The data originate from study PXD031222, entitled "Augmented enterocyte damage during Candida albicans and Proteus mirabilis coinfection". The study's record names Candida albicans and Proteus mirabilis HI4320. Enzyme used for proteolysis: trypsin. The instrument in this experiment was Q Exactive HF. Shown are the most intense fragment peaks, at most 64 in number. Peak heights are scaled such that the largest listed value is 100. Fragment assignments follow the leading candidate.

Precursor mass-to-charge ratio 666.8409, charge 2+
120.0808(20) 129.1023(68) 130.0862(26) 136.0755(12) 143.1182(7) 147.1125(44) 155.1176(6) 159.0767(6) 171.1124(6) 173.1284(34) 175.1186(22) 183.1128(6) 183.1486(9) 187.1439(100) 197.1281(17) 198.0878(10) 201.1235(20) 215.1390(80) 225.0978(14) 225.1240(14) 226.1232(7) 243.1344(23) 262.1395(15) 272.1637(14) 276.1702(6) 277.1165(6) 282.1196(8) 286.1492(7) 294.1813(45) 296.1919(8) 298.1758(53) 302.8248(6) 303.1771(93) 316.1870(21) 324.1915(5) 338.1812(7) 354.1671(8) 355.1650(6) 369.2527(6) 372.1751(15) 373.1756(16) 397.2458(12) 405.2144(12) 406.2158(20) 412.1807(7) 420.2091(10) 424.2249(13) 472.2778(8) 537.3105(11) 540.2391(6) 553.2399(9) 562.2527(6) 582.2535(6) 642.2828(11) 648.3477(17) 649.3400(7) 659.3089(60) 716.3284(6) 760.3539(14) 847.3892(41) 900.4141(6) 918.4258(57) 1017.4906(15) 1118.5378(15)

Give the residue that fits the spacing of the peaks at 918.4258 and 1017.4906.
It works out to 99.0648, which fits valine (V) (residue mass 99.0684).

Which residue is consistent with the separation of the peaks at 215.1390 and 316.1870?
Gap of 101.0480 observed, consistent with residue mass 101.0477 for threonine (T).

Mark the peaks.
{"y1 +R": 175.12, "y2 +Q": 303.18, "y5 +GSD": 562.25, "y6 +P": 659.31, "y7 +T": 760.35, "y8 +S": 847.39, "y9 +A": 918.43, "y10 +V": 1017.49, "y11 +T": 1118.54, "b2 +TL": 215.14, "b3 +T": 316.19, "y2-NH3": 286.15, "y6-NH3": 642.28, "y9-H2O": 900.41, "b2-H2O": 197.13, "b3-H2O": 298.18, "b4-H2O": 397.25, "a2": 187.14, "internal-VA-CO": 143.12, "internal-AS": 159.08, "internal-VA": 171.11, "internal-TV-CO": 173.13, "internal-TV-H2O": 183.11, "internal-TV": 201.12}

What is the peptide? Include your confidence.
TLTVASTPGSDQR
How sure: high

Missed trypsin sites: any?
Missed cleavages: none.